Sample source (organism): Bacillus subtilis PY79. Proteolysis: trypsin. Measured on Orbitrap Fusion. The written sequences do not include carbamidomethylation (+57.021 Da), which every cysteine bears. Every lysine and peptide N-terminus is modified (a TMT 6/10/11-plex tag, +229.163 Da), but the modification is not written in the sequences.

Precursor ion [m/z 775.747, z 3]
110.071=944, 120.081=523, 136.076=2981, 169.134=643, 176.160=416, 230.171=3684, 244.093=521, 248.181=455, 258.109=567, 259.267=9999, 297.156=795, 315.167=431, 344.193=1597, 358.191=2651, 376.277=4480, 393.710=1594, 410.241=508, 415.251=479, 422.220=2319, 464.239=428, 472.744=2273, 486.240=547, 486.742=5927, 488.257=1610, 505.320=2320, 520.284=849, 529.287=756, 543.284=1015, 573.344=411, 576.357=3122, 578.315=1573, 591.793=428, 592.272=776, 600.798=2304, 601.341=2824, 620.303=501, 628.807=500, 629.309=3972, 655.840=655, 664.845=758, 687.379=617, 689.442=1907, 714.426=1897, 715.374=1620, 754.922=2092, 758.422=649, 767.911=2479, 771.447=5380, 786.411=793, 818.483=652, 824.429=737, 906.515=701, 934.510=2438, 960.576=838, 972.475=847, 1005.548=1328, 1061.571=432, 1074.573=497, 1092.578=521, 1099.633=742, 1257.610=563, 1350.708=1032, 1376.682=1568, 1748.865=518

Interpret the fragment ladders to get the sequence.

The neutral mass calculated from the precursor m/z 775.747 and charge 3+ is 2324.219 Da.

Series: y; read from: C-terminus; start: water plus a proton (19.018):
y1 376.277: +357.259 = K(+229.16)
y2 505.320: +129.043 = E
y3 576.357: +71.037 = A
y4 689.442: +113.085 = L/I
y5 818.483: +129.041 = E
y7 1061.571: +243.088 = a gap that fits D + Q, or E + N, or G + W (order open)
Last y -> MH+ (whole peptide): 1263.66 = residues left unassigned

b ions in order from the N-terminus, measured from a proton (1.007):
b2 488.257: +487.250 = possibly E + E, after taking off the terminal +229.16
b3 601.341: +113.084 = L/I
b4 714.426: +113.085 = L/I
b5 771.447: +57.021 = G
b6 934.510: +163.063 = Y
b7 1005.548: +71.038 = A
b8 1092.578: +87.030 = S

Given the precursor mass, the b ion at 1092.578 and the y ion at 1061.571 break bonds that are 172.08 apart: a gap that fits A + T (order open)

What the steps support is [gap 487.250]LLGYAS[gap 172.08][gap 243.088]ELAEK; they leave the rest open. Each L may be isoleucine.

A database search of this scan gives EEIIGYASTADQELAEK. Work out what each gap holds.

Gap 487.250 -> [+229.1629]-EE (487.248)
Gap 172.08 -> TA (172.085)
Gap 243.088 -> DQ (243.086)
The peptide's calculated mass is 2324.215 Da.

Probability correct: 99%
Explained peaks: 136.08 imm(Y), 230.17 tag ion, 376.28 y1+, 488.26 b2+, 505.32 y2+, 573.34 a3+, 576.36 y3+, 601.34 b3+, 689.44 y4+, 714.43 b4+, 771.45 b5+, 818.48 y5+, 906.52 a6+, 934.51 b6+, 1005.55 b7+, 1061.57 y7+, 1074.57 b8-H2O+, 1092.58 b8+